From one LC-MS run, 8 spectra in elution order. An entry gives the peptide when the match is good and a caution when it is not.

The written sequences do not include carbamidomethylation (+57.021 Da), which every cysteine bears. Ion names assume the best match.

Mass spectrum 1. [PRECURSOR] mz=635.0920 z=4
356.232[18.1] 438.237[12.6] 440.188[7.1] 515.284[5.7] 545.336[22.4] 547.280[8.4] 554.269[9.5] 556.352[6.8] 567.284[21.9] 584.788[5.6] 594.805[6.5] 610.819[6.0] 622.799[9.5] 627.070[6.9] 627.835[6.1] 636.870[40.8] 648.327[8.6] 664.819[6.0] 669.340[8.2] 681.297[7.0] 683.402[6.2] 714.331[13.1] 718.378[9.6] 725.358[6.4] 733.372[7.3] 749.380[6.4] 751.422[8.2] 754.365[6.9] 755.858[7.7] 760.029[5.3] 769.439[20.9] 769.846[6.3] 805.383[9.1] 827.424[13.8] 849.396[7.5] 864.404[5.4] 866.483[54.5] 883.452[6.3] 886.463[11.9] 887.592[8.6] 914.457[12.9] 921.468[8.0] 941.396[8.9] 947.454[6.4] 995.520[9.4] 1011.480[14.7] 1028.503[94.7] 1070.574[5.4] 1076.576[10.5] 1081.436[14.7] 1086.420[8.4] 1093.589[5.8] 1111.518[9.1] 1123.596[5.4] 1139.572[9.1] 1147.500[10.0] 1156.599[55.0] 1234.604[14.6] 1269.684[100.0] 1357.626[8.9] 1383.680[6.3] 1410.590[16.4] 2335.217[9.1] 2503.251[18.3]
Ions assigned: b9 at 1028.503 | y9^2+ at 545.336 | b9-NH3 at 1011.480 | b7 at 827.424 | b6 at 714.331 | b8 at 914.457 | a8 at 886.463 | b20^2+ at 1139.572
Sequence: LPDNHHISNVTGYLTVLQQFLK (0.90)
Mods: none; Calculated mass: 2536.3438 Da; Bond coverage: 6 of 21; Protein match: Protein FAM171B (FAM171B, Q6P995)
Apparently also in the isolation window: LKNSLFEYQK, charge 2, m/z 635.35; its peaks: b3 at 356.232 | y3 at 438.237 | b5 at 556.352 | y4 at 567.284 | b8 at 995.520 | y9 at 1156.599

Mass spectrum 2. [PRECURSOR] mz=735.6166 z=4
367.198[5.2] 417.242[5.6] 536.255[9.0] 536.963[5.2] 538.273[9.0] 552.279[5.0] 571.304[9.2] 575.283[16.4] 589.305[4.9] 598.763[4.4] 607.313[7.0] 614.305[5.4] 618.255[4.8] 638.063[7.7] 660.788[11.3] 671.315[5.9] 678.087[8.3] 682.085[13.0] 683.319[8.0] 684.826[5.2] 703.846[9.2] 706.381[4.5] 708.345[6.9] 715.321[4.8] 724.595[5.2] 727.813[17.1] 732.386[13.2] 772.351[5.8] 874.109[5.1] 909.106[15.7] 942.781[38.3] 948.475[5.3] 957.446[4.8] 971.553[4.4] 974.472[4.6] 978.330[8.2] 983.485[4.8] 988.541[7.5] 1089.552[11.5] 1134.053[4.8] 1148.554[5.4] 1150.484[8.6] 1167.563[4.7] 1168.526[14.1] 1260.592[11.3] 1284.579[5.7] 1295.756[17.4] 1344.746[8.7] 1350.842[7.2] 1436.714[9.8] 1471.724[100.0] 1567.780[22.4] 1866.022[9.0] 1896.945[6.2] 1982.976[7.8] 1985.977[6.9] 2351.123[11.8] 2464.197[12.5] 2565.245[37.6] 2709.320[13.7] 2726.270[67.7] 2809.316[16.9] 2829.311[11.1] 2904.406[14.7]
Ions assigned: y25^3+ at 942.781 | y23 at 2565.245 | y25-NH3 at 2809.316 | y24^3+ at 909.106 | b21-H2O^2+ at 1168.526 | y22 at 2464.197 | y21 at 2351.123 | b13^2+ at 683.319 | y17 at 1982.976 | y16^2+ at 948.475 | b5 at 589.305 | b9 at 957.446 | y17-NH3^2+ at 983.485 | y21-NH3^2+ at 1167.563
Sequence: LTCTLSSGHSSYAIAWHQQQPEKGPR (0.90)
Mods: only the fixed ones; Calculated mass: 2938.4144 Da; Bond coverage: 8 of 25; Protein match: Immunoglobulin lambda variable 4-69 (IGLV4-69, A0A075B6H9)

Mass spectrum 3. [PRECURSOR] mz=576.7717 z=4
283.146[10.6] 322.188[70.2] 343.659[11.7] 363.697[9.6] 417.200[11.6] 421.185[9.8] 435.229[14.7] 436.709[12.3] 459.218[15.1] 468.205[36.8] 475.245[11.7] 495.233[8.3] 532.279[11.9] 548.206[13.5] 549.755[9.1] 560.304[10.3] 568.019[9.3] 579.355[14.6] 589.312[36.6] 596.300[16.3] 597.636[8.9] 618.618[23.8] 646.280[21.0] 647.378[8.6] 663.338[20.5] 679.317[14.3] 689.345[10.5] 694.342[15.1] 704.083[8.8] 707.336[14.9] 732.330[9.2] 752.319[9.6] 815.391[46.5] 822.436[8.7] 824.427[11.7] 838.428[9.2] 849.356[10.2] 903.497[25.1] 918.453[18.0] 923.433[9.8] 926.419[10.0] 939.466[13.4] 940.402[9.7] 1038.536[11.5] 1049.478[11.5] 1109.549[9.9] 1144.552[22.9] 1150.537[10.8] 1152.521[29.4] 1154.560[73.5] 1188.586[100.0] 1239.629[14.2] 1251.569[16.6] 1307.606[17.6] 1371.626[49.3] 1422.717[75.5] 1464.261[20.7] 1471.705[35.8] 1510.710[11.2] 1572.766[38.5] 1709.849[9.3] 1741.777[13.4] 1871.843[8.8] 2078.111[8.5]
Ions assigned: y2 at 322.188 | y13 at 1572.766 | y12 at 1471.705 | b4 at 435.229 | y10 at 1239.629 | y15-H2O^2+ at 926.419 | y6 at 752.319 | b6 at 732.330
Sequence: HSPICHTTMAFLRDEADFR (0.90)
Mods: only the fixed ones; Calculated mass: 2303.0576 Da; Bond coverage: 6 of 18; Protein match: Integrin alpha-IIb (ITGA2B, P08514)

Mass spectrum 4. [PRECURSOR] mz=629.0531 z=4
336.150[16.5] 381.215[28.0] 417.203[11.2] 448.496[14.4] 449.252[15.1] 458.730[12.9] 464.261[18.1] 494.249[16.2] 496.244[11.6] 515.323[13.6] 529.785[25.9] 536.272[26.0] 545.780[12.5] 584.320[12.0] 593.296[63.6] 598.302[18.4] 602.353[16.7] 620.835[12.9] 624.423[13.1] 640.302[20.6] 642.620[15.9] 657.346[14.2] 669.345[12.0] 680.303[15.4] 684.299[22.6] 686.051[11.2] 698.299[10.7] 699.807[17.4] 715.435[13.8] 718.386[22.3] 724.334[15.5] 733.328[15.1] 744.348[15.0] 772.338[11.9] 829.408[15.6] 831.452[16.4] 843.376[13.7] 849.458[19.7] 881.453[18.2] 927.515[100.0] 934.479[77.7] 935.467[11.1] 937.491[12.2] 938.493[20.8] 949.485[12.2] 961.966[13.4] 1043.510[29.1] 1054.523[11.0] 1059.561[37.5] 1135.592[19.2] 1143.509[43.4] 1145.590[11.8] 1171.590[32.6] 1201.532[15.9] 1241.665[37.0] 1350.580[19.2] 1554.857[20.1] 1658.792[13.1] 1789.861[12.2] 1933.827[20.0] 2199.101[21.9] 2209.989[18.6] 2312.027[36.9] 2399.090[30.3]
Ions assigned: y8 at 934.479 | y5 at 593.296 | y18-NH3 at 2312.027 | y3 at 381.215 | y9^2+ at 536.272 | y6 at 724.334 | b7 at 843.376 | b13-H2O at 1658.792 | y8-H2O^2+ at 458.730 | b14 at 1789.861 | y4 at 496.244 | y9-NH3 at 1054.523
Sequence: IAMEFNHLYHWHPLMPDSFK (0.90)
Mods: none; Calculated mass: 2512.1820 Da; Bond coverage: 7 of 19; Protein match: Prostaglandin G/H synthase 1 (PTGS1, P23219)

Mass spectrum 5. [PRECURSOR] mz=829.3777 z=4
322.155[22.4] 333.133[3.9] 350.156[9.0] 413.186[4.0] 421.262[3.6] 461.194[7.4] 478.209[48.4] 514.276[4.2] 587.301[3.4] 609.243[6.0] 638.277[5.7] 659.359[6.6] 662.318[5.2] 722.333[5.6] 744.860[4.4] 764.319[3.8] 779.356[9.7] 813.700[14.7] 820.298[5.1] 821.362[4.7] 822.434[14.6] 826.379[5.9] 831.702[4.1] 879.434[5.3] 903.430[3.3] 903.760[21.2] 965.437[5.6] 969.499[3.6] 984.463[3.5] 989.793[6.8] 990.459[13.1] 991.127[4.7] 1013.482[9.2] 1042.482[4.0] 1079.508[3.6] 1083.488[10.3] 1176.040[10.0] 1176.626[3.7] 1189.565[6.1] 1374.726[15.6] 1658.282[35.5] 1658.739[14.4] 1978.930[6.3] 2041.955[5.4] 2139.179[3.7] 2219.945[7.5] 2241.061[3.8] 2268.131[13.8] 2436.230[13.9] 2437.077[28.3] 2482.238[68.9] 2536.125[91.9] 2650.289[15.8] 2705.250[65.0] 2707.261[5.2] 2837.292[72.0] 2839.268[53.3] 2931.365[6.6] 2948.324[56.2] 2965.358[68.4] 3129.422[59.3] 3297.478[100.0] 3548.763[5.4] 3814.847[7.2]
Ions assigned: y21 at 2536.125 | y24 at 2837.292 | y25 at 2965.358 | y25-NH3 at 2948.324 | b3 at 478.209 | y20 at 2437.077 | a2 at 322.155 | y6 at 822.434 | b6 at 779.356 | b2 at 350.156 | y5 at 659.359 | y9 at 1189.565 | b4 at 609.243 | b8 at 965.437 | b21^3+ at 831.702 | y7 at 969.499 | y3 at 421.262
Sequence: WYQMGIVSWGEGCDRDGKYGFYTHVFR (0.90)
Mods: only the fixed ones; Calculated mass: 3313.4862 Da; Bond coverage: 11 of 26

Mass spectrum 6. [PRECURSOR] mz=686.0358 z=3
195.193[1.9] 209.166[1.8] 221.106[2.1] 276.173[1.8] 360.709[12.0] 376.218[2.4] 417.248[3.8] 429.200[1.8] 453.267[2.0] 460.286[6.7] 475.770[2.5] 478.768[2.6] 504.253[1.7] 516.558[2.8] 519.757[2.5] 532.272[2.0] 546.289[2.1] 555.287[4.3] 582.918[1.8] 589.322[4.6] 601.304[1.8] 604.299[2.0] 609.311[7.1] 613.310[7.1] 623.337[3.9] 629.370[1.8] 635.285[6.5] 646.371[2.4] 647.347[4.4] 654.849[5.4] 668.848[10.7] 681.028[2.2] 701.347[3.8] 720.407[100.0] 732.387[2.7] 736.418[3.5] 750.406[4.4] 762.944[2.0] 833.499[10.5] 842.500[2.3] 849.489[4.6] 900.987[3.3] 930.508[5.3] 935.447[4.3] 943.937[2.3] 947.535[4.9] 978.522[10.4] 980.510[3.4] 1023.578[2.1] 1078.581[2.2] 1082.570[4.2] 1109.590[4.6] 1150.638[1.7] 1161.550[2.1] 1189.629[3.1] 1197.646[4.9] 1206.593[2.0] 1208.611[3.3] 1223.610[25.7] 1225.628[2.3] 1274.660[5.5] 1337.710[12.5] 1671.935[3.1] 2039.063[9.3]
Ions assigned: y6 at 720.407 | b10 at 1223.610 | y6^2+ at 360.709 | b11^2+ at 668.848 | y7 at 833.499 | b8 at 978.522 | y4 at 460.286 | y8-NH3 at 930.508 | y8 at 947.535 | b7 at 849.489 | b9 at 1109.590 | b9^2+ at 555.287 | y7^2+ at 417.248 | y9 at 1078.581 | b9-H2O^2+ at 546.289 | b10-NH3 at 1206.593 | y10^2+ at 604.299 | internal FK at 276.173
Sequence: VFKDVFLEMNIPYSVVR (0.90)
Mods: none; Calculated mass: 2055.0863 Da; Bond coverage: 6 of 16; Protein match: Complement C5 (C5, P01031)

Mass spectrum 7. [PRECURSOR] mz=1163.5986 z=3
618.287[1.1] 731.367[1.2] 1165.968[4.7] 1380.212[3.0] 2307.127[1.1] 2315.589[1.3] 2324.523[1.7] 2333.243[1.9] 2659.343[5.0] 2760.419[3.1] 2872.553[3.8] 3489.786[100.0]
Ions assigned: b24 at 2659.343 | b6 at 731.367 | b5 at 618.287
Sequence: DQFNLIVFSTEATQWRPSLVPASAENVNKAR (0.60); alternatively another sequence or form (0.40)

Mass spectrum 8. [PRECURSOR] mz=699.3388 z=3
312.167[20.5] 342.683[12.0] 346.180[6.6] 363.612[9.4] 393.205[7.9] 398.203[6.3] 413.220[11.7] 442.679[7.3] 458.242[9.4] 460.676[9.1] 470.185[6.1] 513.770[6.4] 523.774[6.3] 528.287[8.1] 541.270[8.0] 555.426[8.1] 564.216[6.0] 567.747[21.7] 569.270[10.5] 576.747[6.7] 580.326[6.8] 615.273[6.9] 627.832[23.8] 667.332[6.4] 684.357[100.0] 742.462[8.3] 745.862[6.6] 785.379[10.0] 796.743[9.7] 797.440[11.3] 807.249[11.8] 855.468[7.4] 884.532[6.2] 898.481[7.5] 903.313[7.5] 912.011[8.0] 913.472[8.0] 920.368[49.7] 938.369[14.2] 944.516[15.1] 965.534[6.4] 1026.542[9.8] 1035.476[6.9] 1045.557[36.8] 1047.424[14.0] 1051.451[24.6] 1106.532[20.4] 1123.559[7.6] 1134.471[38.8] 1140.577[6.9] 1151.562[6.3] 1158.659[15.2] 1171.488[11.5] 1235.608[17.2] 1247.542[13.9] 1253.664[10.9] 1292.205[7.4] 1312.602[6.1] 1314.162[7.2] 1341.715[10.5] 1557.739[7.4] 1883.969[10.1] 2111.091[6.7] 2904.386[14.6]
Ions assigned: y5 at 684.357 | b10-H2O at 1134.471 | y8 at 1045.557 | b9 at 1051.451 | y9 at 1158.659 | y7 at 944.516 | b8 at 938.369 | y5^2+ at 342.683 | b7-H2O at 807.249 | y6 at 797.440 | y5-NH3 at 667.332
Sequence: CTSDMETILTFIPQFHR (0.90)
Mods: only the fixed ones; Calculated mass: 2094.9867 Da; Bond coverage: 5 of 16; Protein match: Multimerin-1 (MMRN1, Q13201)

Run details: Species sampled: Homo sapiens. The study asks which factors drive structural valve deterioration of bioprosthetic heart valves fixed with ethylene glycol diglycidyl ether (EGDE) instead of glutaraldehyde. Proteomes of EGDE-treated bioprosthetic valves explanted because of structural valve deterioration were compared with native aortic valves excised for calcific aortic valve disease. enzyme=trypsin. Instrument for these spectra: maXis.